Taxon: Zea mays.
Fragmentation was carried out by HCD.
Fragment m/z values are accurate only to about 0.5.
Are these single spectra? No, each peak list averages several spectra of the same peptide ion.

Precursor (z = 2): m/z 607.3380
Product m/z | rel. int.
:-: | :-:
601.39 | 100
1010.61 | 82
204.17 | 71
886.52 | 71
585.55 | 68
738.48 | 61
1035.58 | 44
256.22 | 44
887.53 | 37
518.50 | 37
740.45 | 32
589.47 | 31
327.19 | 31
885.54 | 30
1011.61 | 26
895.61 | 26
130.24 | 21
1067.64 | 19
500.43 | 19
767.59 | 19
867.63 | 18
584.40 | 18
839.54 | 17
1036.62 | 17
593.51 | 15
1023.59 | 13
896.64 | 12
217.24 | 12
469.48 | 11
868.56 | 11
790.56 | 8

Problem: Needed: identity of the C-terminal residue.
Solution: Lysine, written K.

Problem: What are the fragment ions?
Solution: 130.24 y1-NH3, 204.17 y2, 256.22 b2, 500.43 b4, 584.40 y6-NH3, 601.39 y6, 767.59 b7, 867.63 a8, 895.61 b8, 896.64 b8 13C, 1010.61 b9, 1011.61 b9 13C, 1067.64 b10

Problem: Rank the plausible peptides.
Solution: VRPFLPGQDGK, very strong, 99%

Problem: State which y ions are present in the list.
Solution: y2 and y6.

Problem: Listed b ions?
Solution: b2, b4, b7, b8, b9 and b10.

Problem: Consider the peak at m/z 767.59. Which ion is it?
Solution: The ion at m/z 767.59 is b7, corresponding to the first 7 residues (VRPFLPG), charge 1+.